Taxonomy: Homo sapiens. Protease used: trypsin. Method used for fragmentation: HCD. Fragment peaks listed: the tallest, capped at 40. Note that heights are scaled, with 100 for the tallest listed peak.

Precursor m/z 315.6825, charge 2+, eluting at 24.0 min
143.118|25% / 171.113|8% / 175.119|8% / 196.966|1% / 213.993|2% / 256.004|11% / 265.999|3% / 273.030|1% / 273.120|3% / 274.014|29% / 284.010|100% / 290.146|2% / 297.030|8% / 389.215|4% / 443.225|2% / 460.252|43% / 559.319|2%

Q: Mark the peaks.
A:
143.118 → a2
171.113 → b2
175.119 → y1
273.120 → y2-NH3
290.146 → y2
389.215 → y3
443.225 → y4-NH3
460.252 → y4
559.319 → y5

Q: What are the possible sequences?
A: {"AVAVDR": "99%"}

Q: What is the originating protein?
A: Guanylate-binding protein 6 (GBP6, Q6ZN66), residues 487 to 492 (not unique: other genes encoding it, 1).